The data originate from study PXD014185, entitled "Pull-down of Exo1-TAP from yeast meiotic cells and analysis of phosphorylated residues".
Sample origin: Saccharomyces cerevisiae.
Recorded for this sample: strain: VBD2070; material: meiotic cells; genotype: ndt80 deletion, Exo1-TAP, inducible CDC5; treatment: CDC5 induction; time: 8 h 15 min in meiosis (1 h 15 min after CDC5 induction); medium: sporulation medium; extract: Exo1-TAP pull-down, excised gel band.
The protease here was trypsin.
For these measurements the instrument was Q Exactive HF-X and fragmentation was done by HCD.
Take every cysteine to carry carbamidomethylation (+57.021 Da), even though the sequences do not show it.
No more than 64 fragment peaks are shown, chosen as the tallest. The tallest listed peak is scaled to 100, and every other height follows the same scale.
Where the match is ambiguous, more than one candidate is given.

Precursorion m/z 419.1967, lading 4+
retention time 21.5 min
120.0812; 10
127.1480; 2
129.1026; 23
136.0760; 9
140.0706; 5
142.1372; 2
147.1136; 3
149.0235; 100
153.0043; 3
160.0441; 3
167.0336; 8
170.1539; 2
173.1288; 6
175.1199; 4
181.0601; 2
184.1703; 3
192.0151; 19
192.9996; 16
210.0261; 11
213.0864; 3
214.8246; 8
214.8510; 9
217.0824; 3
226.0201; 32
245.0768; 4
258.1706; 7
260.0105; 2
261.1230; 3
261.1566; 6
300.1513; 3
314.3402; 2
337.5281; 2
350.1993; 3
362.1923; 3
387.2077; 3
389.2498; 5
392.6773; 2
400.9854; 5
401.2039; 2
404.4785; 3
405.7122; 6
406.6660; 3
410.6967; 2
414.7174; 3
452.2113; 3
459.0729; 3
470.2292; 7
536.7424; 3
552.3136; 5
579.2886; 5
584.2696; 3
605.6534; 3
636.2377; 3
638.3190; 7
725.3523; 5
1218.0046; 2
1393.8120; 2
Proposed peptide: ETKENDEEFYKNK 0.99
Modifications: none; Chemical formula: C72H108N18O28; Bonds covered: 7 of 12; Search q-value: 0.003; Protein: 26S proteasome regulatory subunit RPN2 (RPN2, P32565); Location: 848-860; Species: Saccharomyces cerevisiae; Observed mass: 1672.758 Da
Fragment ions: {"120.0812": "imm. F", "129.1026": "y1-H2O+", "136.0760": "imm. Y", "147.1136": "y1+", "213.0864": "b2-H2O+", "261.1566": "y2+", "350.1993": "y5++", "389.2498": "y3+", "405.7122": "y6-H2O++", "414.7174": "y6++", "470.2292": "b4-H2O+", "536.7424": "y8++", "552.3136": "y4+", "584.2696": "b5-H2O+"}